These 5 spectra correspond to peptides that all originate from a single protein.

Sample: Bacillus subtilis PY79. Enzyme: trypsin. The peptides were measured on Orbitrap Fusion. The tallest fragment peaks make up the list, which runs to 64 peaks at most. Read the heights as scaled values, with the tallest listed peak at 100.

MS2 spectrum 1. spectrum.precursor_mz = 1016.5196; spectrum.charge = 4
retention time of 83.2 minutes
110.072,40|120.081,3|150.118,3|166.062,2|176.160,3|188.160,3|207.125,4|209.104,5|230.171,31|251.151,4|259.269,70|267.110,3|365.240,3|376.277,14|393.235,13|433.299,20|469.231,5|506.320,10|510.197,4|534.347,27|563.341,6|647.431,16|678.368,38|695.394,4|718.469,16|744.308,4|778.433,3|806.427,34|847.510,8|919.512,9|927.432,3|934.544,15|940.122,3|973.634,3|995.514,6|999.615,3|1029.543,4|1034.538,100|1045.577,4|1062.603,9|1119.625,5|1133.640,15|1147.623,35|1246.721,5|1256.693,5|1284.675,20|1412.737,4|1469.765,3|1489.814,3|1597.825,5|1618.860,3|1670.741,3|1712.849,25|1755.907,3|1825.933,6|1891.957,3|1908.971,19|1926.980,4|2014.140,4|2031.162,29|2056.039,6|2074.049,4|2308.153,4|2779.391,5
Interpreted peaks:
mz,ion
376.277,y1+
433.299,y2+
534.347,y3+
647.431,y4+
718.469,y5+
847.510,y6+
934.544,y7+
1062.603,y8+
1133.640,y9+
1246.721,y10+
1489.814,y12+
1618.860,y13+
1755.907,y14+
995.514,y16++
2779.391,y24+
393.235,b1+
506.320,b2+
563.341,b3+
678.368,b4+
806.427,b5+
919.512,b6+
1034.538,b7+
1147.623,b8+
1284.675,b9+
1412.737,b11+
1469.765,b12+
1597.825,b13+
1712.849,b14+
1825.933,b15+
1926.980,b16+
2074.049,b17+
2308.153,b19+
1045.577,y8-NH3+
1908.971,b16-H2O+
2056.039,b17-H2O+
365.240,a1+
778.433,a5+
1119.625,a8+
1256.693,a9+
209.104,internal-HA
251.151,internal-IH
267.110,internal-HE
510.197,internal-HENE
744.308,internal-PHHENE
110.072,immonium H
120.081,immonium F
230.171,whole tag
Putative peptide: (+229.16)-YLGDQIDIHAGGQDLTFPHHENEIAQSEALTGK(+229.16)
Match probability: 0.99

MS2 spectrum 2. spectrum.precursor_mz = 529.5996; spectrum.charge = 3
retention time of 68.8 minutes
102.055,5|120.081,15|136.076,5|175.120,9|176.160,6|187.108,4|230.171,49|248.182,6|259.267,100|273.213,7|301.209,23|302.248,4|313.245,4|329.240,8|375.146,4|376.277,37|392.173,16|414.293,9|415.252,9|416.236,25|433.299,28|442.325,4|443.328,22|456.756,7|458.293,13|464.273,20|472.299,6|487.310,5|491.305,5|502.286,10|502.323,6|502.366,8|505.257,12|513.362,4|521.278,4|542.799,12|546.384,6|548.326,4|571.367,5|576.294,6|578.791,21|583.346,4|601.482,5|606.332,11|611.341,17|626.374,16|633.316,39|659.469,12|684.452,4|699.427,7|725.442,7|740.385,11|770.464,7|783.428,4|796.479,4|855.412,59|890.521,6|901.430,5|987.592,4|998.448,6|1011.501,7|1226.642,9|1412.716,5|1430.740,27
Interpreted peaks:
mz,ion
175.120,y1+
392.173,y3+
505.257,y4+
576.294,y5+
633.316,y6+
301.209,b1+
464.273,b2+
611.341,b3+
740.385,b4+
855.412,b5+
1011.501,b7+
375.146,y3-NH3+
273.213,a1+
583.346,a3+
102.055,immonium E
120.081,immonium F
136.076,immonium Y
230.171,whole tag
Putative peptide: (+229.16)-AYFEDVGALGC(+57.02)R
Match probability: 0.99

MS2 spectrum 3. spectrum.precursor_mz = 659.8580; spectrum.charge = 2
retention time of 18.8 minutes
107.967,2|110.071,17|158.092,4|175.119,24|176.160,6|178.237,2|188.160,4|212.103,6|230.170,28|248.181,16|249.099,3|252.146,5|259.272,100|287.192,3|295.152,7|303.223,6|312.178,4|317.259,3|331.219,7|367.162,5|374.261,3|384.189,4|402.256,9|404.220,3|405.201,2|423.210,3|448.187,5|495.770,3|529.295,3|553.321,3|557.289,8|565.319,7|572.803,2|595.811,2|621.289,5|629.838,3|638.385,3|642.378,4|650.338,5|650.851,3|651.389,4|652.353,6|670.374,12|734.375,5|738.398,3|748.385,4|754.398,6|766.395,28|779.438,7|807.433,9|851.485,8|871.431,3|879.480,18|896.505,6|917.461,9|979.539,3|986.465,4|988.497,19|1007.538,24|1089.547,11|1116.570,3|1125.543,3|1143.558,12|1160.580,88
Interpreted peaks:
mz,ion
175.119,y1+
312.178,y2+
553.321,y4+
754.398,y6+
917.461,y7+
988.497,y8+
331.219,b1+
402.256,b2+
565.319,b3+
652.353,b4+
766.395,b5+
879.480,b6+
1007.538,b7+
572.803,b8++
158.092,y1-NH3+
295.152,y2-NH3+
423.210,y3-NH3+
650.338,y5-NH3+
748.385,b5-H2O+
303.223,a1+
374.261,a2+
738.398,a5+
851.485,a6+
979.539,a7+
650.851,p-H2O++
110.071,immonium H
230.170,whole tag
Putative peptide: (+229.16)-TAYSNLQHR
Match probability: 0.99

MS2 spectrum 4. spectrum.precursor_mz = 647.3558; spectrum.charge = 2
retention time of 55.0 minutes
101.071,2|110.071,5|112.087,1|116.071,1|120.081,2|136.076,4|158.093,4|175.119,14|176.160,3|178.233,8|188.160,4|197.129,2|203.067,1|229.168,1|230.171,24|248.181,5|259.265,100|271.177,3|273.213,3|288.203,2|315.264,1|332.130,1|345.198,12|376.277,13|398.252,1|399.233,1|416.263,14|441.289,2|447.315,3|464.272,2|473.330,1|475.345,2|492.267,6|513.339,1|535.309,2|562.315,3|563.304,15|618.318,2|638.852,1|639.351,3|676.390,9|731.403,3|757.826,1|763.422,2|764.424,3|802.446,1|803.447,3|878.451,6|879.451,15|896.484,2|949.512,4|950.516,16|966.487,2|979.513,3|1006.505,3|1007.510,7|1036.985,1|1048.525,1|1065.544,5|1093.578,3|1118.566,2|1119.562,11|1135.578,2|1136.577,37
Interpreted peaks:
mz,ion
175.119,y1+
288.203,y2+
416.263,y3+
618.318,y5+
731.403,y6+
802.446,y7+
949.512,y8+
345.198,b1+
492.267,b2+
563.304,b3+
676.390,b4+
763.422,b5+
878.451,b6+
1006.505,b7+
158.093,y1-NH3+
271.177,y2-NH3+
398.252,y3-H2O+
399.233,y3-NH3+
464.272,a2+
535.309,a3+
101.071,immonium Q
112.087,immonium R-NH3
120.081,immonium F
230.171,whole tag
Putative peptide: (+229.16)-DFALSDQIR
Match probability: 0.99

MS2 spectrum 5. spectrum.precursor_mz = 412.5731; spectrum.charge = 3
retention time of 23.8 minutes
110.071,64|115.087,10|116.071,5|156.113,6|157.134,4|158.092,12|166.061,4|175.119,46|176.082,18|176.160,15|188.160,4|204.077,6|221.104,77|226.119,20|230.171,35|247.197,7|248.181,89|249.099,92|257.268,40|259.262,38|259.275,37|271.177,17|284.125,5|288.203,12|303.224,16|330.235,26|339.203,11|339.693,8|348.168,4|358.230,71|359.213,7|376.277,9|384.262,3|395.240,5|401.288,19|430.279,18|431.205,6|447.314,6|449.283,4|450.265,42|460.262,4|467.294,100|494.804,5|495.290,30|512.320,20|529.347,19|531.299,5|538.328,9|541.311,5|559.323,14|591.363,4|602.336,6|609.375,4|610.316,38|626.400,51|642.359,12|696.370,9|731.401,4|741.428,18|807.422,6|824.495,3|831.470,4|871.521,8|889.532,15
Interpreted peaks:
mz,ion
175.119,y1+
288.203,y2+
401.288,y3+
529.347,y4+
626.400,y5+
741.428,y6+
358.230,b1+
495.290,b2+
610.316,b3+
531.299,b7++
158.092,y1-NH3+
271.177,y2-NH3+
384.262,y3-NH3+
512.320,y4-NH3+
609.375,y5-NH3+
330.235,a1+
467.294,a2+
226.119,internal-PQ
339.203,internal-PQL
110.071,immonium H
230.171,whole tag
Putative peptide: (+229.16)-QHDPQLLR
Match probability: 0.99

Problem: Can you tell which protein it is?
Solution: Cysteine--tRNA ligase (cysS, Q06752).

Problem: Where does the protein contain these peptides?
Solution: AYFEDVGALGCR (96-107), YLGDQIDIHAGGQDLTFPHHENEIAQSEALTGK (216-248), QHDPQLLR (283-290), TAYSNLQHR (321-329), DFALSDQIR (435-443).

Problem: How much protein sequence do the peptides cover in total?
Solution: They cover 15% of the protein, 71 of its 466 residues.